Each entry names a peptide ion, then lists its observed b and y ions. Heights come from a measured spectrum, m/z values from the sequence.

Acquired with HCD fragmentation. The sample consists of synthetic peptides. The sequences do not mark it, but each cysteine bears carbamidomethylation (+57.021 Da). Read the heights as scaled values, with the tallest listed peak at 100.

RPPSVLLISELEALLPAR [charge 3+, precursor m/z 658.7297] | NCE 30
#1 MZ 175.12 INT 12.4 y1
#2 MZ 325.70 INT 6.7 b6++
#3 MZ 343.21 INT 100.0 y3
#4 MZ 382.24 INT 20.4 b7++
#5 MZ 438.79 INT 29.3 b8++
#6 MZ 456.29 INT 83.0 y4
#7 MZ 482.30 INT 11.2 b9++
#8 MZ 537.31 INT 5.1 b5
#9 MZ 546.82 INT 18.9 b10++
#10 MZ 569.38 INT 57.6 y5
#11 MZ 603.37 INT 23.4 b11++
#12 MZ 640.41 INT 61.7 y6
#13 MZ 667.89 INT 40.0 b12++
#14 MZ 703.41 INT 42.5 b13++
#15 MZ 759.95 INT 15.2 b14++
#16 MZ 763.48 INT 36.8 b7
#17 MZ 769.46 INT 64.0 y7
#18 MZ 816.49 INT 6.8 b15++
#19 MZ 876.57 INT 30.6 b8
#20 MZ 882.54 INT 18.5 y8
#21 MZ 963.60 INT 9.4 b9
#22 MZ 1011.58 INT 8.1 y9
#23 MZ 1092.64 INT 40.1 b10
#24 MZ 1098.62 INT 15.8 y10
#25 MZ 1205.73 INT 4.5 b11
#26 MZ 1211.70 INT 3.4 y11

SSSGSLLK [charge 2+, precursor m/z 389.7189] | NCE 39
#1 MZ 147.11 INT 100.0 y1
#2 MZ 175.07 INT 49.7 b2
#3 MZ 260.20 INT 88.5 y2
#4 MZ 319.12 INT 10.1 b4
#5 MZ 373.28 INT 15.6 y3
#6 MZ 460.31 INT 15.6 y4
#7 MZ 517.33 INT 24.5 y5
#8 MZ 604.37 INT 38.6 y6
#9 MZ 691.40 INT 8.8 y7

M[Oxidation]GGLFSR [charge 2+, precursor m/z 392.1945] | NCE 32
#1 MZ 175.12 INT 45.8 y1
#2 MZ 205.06 INT 27.1 b2
#3 MZ 262.09 INT 16.1 b3
#4 MZ 262.15 INT 74.2 y2
#5 MZ 409.22 INT 100.0 y3
#6 MZ 522.30 INT 33.7 y4
#7 MZ 579.32 INT 50.9 y5
#8 MZ 636.35 INT 78.9 y6

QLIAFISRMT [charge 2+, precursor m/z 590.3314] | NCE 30
#1 MZ 120.07 INT 19.4 y1
#2 MZ 242.15 INT 38.1 b2
#3 MZ 251.11 INT 4.7 y2
#4 MZ 355.23 INT 24.0 b3
#5 MZ 494.24 INT 40.5 y4
#6 MZ 607.32 INT 45.6 y5
#7 MZ 754.39 INT 66.4 y6
#8 MZ 825.43 INT 100.0 y7
#9 MZ 938.51 INT 82.2 y8
#10 MZ 1051.60 INT 5.1 y9

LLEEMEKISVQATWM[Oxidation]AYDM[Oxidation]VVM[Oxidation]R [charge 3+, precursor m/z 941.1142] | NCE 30
#1 MZ 175.12 INT 25.3 y1
#2 MZ 227.18 INT 46.7 b2
#3 MZ 322.15 INT 30.4 y2
#4 MZ 356.22 INT 17.8 b3
#5 MZ 421.22 INT 43.4 y3
#6 MZ 485.26 INT 14.8 b4
#7 MZ 520.29 INT 15.3 y4
#8 MZ 582.25 INT 10.1 y9++
#9 MZ 650.84 INT 9.8 b11++
#10 MZ 667.33 INT 20.7 y5
#11 MZ 675.29 INT 13.5 y10++
#12 MZ 686.36 INT 13.5 b12++
#13 MZ 736.89 INT 9.9 b13++
#14 MZ 745.34 INT 21.2 b6
#15 MZ 782.35 INT 45.5 y6
#16 MZ 873.44 INT 12.5 b7
#17 MZ 945.42 INT 80.4 y7
#18 MZ 986.52 INT 30.4 b8
#19 MZ 1016.45 INT 100.0 y8
#20 MZ 1073.55 INT 23.8 b9
#21 MZ 1163.49 INT 50.8 y9
#22 MZ 1172.62 INT 17.3 b10
#23 MZ 1300.68 INT 16.6 b11
#24 MZ 1349.57 INT 18.9 y10
#25 MZ 1450.62 INT 10.9 y11

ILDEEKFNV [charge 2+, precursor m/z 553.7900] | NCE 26
#1 MZ 118.09 INT 3.2 y1
#2 MZ 227.18 INT 37.7 b2
#3 MZ 232.13 INT 2.1 y2
#4 MZ 342.20 INT 7.7 b3
#5 MZ 379.20 INT 1.1 y3
#6 MZ 440.71 INT 0.7 y7++
#7 MZ 471.24 INT 1.2 b4
#8 MZ 495.25 INT 2.4 b8++
#9 MZ 497.25 INT 4.4 y8++
#10 MZ 507.29 INT 6.7 y4
#11 MZ 600.29 INT 1.7 b5
#12 MZ 636.34 INT 11.0 y5
#13 MZ 728.38 INT 1.1 b6
#14 MZ 765.38 INT 13.3 y6
#15 MZ 875.45 INT 4.4 b7
#16 MZ 880.40 INT 100.0 y7
#17 MZ 989.49 INT 5.7 b8
#18 MZ 993.49 INT 28.5 y8

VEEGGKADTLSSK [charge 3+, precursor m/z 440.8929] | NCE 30
#1 MZ 147.11 INT 40.3 y1
#2 MZ 229.12 INT 70.4 b2
#3 MZ 234.14 INT 53.3 y2
#4 MZ 321.18 INT 58.4 y3
#5 MZ 425.24 INT 13.1 y8++
#6 MZ 434.26 INT 14.5 y4
#7 MZ 453.75 INT 12.4 y9++
#8 MZ 482.26 INT 100.0 y10++
#9 MZ 535.31 INT 35.4 y5
#10 MZ 546.78 INT 100.0 y11++
#11 MZ 611.30 INT 92.4 y12++
#12 MZ 650.34 INT 38.7 y6
#13 MZ 721.37 INT 81.7 y7
#14 MZ 849.47 INT 5.0 y8
#15 MZ 906.49 INT 9.0 y9
#16 MZ 963.51 INT 20.6 y10